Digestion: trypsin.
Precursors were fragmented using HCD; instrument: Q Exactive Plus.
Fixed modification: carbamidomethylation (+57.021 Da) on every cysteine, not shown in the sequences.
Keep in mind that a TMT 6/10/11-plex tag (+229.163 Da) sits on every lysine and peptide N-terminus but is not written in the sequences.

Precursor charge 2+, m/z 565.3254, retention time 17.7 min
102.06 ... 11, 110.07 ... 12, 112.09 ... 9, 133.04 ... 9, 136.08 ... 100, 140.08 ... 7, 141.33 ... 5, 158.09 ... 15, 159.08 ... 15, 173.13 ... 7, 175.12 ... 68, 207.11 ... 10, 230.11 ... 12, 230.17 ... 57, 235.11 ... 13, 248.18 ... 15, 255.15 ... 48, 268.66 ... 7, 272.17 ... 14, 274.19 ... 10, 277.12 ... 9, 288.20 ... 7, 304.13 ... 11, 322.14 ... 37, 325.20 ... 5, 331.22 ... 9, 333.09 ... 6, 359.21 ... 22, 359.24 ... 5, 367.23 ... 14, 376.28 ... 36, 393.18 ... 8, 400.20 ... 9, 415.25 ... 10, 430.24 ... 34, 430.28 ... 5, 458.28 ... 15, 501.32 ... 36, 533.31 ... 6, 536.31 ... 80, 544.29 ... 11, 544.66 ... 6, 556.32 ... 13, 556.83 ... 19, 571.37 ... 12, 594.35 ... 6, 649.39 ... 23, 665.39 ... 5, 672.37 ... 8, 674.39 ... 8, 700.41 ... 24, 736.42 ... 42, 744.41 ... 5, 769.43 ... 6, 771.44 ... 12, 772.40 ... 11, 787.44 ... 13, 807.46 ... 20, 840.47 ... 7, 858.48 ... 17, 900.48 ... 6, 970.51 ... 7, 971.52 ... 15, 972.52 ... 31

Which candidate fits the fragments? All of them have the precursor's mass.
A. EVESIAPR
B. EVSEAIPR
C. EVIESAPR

The answer is C. b and y ions matched to peaks: 8 for A, 7 for B and 11 for C.

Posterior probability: 99%
Peaks accounted for: 102.06 = immonium E; 112.09 = immonium R-NH3; 158.09 = y1-NH3; 175.12 = y1; 207.11 = y4-NH3^2; 230.17 = cleaved tag; 255.15 = y2-NH3; 272.17 = y2; 325.20 = y3-H2O; 331.22 = a1; 359.21 = b1; 430.24 = y4; 430.28 = a2; 458.28 = b2; 556.32 = prec-H2O^2; 571.37 = b3; 672.37 = y6; 700.41 = b4; 769.43 = b5-H2O; 771.44 = y7; 787.44 = b5; 840.47 = b6-H2O; 858.48 = b6